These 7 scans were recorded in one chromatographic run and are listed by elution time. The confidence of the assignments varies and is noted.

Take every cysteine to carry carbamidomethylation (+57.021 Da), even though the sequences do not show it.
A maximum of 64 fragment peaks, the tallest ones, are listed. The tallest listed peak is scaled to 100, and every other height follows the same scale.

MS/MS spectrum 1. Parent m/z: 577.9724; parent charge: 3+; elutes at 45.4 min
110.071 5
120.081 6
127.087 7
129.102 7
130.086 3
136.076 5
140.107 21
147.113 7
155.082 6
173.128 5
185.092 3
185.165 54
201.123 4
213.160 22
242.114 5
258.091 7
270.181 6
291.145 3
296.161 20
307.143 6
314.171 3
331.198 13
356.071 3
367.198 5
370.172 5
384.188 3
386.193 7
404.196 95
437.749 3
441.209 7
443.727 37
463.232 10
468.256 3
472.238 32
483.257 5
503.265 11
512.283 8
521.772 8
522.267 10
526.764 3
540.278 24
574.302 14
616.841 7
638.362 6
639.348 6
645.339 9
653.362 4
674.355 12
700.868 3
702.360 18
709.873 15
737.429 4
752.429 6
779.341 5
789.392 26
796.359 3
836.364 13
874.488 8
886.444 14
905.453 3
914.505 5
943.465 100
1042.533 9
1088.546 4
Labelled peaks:
147.113,y1
331.198,y3
468.256,y4
638.362,y6
737.429,y7
874.488,y8
437.749,y8^2
616.841,y12^2
674.355,y13^2
709.873,y14^2
314.171,b2
129.102,y1-H2O
130.086,y1-NH3
700.868,y14-H2O^2
296.161,b2-H2O
367.198,b3-H2O
110.071,immonium H
Top hit: EK[+56.0262]AN[+0.9840]GTTVHVGIHPSK
Est. probability: 0.40

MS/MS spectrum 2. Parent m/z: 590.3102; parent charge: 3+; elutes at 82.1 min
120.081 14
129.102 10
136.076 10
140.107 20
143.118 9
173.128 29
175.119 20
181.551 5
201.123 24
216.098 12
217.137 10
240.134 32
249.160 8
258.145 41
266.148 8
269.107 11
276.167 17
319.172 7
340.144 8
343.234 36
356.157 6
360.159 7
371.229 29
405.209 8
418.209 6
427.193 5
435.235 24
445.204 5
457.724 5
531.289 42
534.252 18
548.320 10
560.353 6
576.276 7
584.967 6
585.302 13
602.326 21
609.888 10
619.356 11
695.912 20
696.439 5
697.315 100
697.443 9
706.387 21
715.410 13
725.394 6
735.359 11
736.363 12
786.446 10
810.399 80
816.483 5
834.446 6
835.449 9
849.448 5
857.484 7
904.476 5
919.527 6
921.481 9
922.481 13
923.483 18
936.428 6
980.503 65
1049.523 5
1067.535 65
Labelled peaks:
175.119,y1
435.235,y3
548.320,y4
619.356,y5
706.387,y6
834.446,y7
921.481,y8
269.107,b2
340.144,b3
735.359,b7
418.209,y3-NH3
531.289,y4-NH3
266.148,y4-NH3^2
602.326,y5-NH3
240.134,internal-GLS-H2O
258.145,internal-GLS
136.076,immonium Y
Top hit: MHAPGK[+56.0262]GLSQSALPYR
Est. probability: 0.85
Monoisotopic mass: 1767.9090 Da

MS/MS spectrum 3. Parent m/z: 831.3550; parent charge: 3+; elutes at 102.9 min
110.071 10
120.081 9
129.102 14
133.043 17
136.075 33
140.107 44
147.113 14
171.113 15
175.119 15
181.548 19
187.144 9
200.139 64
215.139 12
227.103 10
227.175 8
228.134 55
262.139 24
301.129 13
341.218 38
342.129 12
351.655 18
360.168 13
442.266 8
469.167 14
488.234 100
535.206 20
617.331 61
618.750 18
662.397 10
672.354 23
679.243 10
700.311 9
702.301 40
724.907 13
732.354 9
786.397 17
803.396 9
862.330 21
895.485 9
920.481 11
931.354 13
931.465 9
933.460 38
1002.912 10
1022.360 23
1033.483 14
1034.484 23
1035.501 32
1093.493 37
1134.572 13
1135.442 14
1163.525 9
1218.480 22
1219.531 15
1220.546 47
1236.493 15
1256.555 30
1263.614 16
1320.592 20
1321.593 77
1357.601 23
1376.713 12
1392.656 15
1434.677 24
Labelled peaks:
147.113,y1
262.139,y2
488.234,y4
672.354,y5
786.397,y6
933.460,y7
1093.493,y8
1256.555,y9
1357.601,y10
301.129,b2
702.301,b5
351.655,b5^2
862.330,b6
1022.360,b7
1135.442,b8
1236.493,b9
618.750,b9^2
1002.912,b14^2
129.102,y1-H2O
1218.480,b9-H2O
342.129,internal-PED
110.071,immonium H
120.081,immonium F
133.043,immonium C(cam)
136.075,immonium Y
Top hit: HYCGK[+56.0262]CCLTYCFNK[+56.0262]PEDK
Est. probability: 0.90
Monoisotopic mass: 2491.0429 Da

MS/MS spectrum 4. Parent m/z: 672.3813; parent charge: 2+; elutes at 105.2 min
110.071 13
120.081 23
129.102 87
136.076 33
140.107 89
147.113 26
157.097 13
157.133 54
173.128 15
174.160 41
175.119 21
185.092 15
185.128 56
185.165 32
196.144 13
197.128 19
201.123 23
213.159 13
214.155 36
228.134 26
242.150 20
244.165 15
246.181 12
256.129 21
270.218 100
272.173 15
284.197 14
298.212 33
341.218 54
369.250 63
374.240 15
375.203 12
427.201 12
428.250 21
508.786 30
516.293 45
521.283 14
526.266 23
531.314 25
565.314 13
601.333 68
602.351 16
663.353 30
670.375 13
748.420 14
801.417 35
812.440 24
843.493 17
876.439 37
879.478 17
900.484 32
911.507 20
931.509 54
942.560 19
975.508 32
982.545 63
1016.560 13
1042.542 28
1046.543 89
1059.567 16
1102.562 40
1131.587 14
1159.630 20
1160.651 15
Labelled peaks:
175.119,y1
272.173,y2
516.293,y4
876.439,y7
975.508,y8
1046.543,y9
1159.630,y10
298.212,b2
369.250,b3
812.440,y7-CH4SO
911.507,y8-CH4SO
982.545,y9-CH4SO
157.133,a1
270.218,a2
284.197,internal-LAV
120.081,immonium F
Top hit: K[+56.0262]LAVNM[+15.9949]VPFPR
Est. probability: 0.85
Lower-ranked matches: [+56.0262]-KLAVNM[+15.9949]VPFPR 0.05
The site of the modification is ambiguous.
Monoisotopic mass: 1342.7431 Da

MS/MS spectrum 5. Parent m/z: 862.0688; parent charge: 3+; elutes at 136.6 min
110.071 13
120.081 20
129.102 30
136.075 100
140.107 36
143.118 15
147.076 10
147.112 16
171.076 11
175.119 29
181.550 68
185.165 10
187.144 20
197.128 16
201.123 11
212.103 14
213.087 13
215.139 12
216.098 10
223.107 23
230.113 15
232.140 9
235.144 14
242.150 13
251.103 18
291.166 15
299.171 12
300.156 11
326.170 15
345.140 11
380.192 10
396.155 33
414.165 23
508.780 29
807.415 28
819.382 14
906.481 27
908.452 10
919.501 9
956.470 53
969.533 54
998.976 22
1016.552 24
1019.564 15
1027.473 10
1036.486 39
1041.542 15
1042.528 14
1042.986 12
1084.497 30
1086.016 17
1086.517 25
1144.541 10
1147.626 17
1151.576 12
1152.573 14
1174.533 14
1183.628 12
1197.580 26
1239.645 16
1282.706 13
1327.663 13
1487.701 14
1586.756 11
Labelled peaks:
147.112,y1
291.166,y3
1027.473,y9
1174.533,y10
1487.701,y12
1586.756,y13
956.470,y16^2
1036.486,y17^2
1086.016,y18^2
251.103,b2
414.165,b3
129.102,y1-H2O
396.155,b3-H2O
223.107,a2
326.170,internal-PDL
120.081,immonium F
136.075,immonium Y
1086.517,y18^2 isotope
Top hit: YSYVCPDLVK[+56.0262]EFNKYDTDGSK
Est. probability: 0.85
Monoisotopic mass: 2583.1839 Da

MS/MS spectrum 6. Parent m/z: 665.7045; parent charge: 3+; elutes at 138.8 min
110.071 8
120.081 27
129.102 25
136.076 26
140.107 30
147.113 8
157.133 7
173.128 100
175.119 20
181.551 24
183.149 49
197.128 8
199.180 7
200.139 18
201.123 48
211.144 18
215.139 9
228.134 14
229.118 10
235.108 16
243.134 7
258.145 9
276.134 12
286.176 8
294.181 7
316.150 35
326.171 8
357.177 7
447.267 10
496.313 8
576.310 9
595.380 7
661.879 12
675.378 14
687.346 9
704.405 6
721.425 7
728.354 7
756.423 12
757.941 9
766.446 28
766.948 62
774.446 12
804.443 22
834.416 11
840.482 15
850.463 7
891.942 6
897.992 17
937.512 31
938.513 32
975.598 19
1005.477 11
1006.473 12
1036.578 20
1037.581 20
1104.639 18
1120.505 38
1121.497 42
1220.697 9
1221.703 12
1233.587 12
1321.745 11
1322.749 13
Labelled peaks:
175.119,y1
447.267,y4
576.310,y5
675.378,y6
774.446,y7
937.512,y8
1036.578,y9
1220.697,y10
1321.745,y11
766.446,y13^2
201.123,b2
316.150,b3
173.128,a2
496.313,internal-PLTK[+56.0262]
595.380,internal-PLTK[+56.0262]V
120.081,immonium F
136.076,immonium Y
766.948,y13^2 isotope
938.513,y8 isotope
1037.581,y9 isotope
1221.703,y10 isotope
1322.749,y11 isotope
Top hit: SIDFPLTK[+56.0262]VYVVEGSKR at M+1
Est. probability: 0.90
Monoisotopic mass: 1993.0884 Da

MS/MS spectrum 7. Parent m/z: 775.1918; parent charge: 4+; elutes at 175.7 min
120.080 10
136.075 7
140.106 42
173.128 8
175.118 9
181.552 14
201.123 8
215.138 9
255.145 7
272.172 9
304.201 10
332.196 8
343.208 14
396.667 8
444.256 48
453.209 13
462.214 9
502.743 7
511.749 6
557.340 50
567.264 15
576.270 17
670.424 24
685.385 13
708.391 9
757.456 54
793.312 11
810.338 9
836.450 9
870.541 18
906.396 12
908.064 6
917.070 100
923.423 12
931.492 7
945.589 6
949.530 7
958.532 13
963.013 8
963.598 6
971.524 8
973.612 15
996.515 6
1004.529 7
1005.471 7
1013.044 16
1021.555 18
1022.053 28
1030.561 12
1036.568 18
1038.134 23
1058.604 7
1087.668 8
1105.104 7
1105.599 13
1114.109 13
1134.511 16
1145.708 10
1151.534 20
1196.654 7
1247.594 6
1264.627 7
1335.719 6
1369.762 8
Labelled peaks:
175.118,y1
272.172,y2
343.208,y3
444.256,y4
557.340,y5
670.424,y6
757.456,y7
870.541,y8
917.070,y16^2
973.612,y17^2
1038.134,y18^2
1087.668,y19^2
810.338,b7
923.423,b8
462.214,b8^2
511.749,b9^2
1151.534,b10
576.270,b10^2
1264.627,b11
971.524,b17^2
1022.053,b18^2
1114.109,b19^2
255.145,y2-NH3
908.064,y16-H2O^2
793.312,b7-NH3
396.667,b7-H2O^2
906.396,b8-NH3
453.209,b8-H2O^2
1005.471,b9-NH3
502.743,b9-H2O^2
1134.511,b10-NH3
567.264,b10-H2O^2
1247.594,b11-NH3
963.013,b17-NH3^2
1013.044,b18-H2O^2
1105.104,b19-H2O^2
1105.599,b19-NH3^2
173.128,internal-LS-CO
201.123,internal-LS
215.138,internal-LT
Top hit: QATDHQELVEIPTRPLLTK[+56.0262]LSLITAPR at M+1
Est. probability: 0.90
Monoisotopic mass: 3095.7343 Da

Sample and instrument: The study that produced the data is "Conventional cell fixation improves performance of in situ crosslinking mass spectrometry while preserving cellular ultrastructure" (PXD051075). The study's record names Escherichia coli and Homo sapiens. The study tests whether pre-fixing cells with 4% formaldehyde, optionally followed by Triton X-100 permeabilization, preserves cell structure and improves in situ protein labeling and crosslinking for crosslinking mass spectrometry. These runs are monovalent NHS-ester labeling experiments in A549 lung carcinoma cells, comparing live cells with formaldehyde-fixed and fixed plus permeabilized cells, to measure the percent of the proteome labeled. Experimental condition: strain: A549; material: cells; treatment: 4% formaldehyde fixation; dose: 1 mM labeling reagent; time: 30 min labeling; medium: Ham's F-12K with 10% FBS. Peptides were produced with trypsin as the protease. Acquisition details: instrument Orbitrap Eclipse, fragmentation HCD.